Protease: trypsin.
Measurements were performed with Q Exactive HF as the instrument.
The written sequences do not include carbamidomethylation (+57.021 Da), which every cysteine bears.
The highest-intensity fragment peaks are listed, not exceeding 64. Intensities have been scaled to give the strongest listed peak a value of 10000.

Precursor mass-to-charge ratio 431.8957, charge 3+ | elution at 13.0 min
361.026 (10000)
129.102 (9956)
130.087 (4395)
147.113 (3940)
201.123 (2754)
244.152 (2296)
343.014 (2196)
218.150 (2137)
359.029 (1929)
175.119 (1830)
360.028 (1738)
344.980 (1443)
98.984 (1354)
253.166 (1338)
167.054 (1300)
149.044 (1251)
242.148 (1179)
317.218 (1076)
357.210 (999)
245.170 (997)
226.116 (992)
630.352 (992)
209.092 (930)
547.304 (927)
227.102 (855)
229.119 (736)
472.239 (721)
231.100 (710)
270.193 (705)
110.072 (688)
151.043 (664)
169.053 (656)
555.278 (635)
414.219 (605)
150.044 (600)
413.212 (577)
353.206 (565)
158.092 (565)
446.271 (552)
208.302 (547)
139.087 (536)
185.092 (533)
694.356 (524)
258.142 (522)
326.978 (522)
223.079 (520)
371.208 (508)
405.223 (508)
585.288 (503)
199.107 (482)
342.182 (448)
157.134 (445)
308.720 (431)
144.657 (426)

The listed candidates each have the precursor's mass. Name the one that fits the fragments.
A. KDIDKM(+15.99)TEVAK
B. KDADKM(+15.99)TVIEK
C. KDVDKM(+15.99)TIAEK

Which one? A, KDIDKM(+15.99)TEVAK. The b and y ion matches total 7 for A, 1 for B and 1 for C.

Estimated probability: 99%
Peak labels:
129.102,y1-18
130.087,y1-17
147.113,y1
201.123,y2-17
218.150,y2
317.218,y3
357.210,b3
226.116,b2-18
547.304,y5
227.102,b2-17
472.239,b4
694.356,y6